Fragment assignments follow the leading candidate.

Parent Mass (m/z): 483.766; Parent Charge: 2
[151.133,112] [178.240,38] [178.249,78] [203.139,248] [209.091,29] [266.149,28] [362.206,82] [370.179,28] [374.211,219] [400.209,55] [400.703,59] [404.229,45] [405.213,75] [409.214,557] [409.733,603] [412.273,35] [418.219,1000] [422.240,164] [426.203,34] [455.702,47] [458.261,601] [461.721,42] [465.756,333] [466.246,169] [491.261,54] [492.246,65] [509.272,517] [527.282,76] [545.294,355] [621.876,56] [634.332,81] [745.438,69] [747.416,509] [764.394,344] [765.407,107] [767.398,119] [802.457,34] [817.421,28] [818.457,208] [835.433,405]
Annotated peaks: y2 +AL (203.139) | y5 +PGT (458.261) | y6 +S (545.294) | b4 (422.240) | b5 +S (509.272) | b8 +PGT (764.394) | b9 +A (835.433) | y6-H2O (527.282) | b2-NH3 (209.091) | b4-H2O (404.229) | b4-NH3 (405.213) | b5-H2O (491.261) | b5-NH3 (492.246) | b9-H2O (817.421)
Best candidate: QPPVSPGTAL - very likely
Mods: none
Formula: C43H71N11O14
Calculated monoisotopic mass: 965.5182 Da
Explained intensity: 39%
Cleavages seen: 4 of 9
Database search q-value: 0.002
Protein match: High mobility group protein HMG-I/HMG-Y (HMGA1, P17096)
Residues: 32-41
Order not fixed by the main ion series: Q1-V4, P6-T8

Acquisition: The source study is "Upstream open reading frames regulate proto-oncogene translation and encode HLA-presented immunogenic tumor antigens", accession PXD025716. Sample: Homo sapiens. Sample details: material: CD34-enriched hematopoietic progenitor cells from mobilized blood; clinical group: benign (no hematological malignancy); extract: HLA class I peptides (W6/32 immunoaffinity); method: nano-LC-MS/MS, Orbitrap Fusion Lumos, CID, positive. Peptides analyzed as is, no protease digest. MS/MS fragmentation: CID.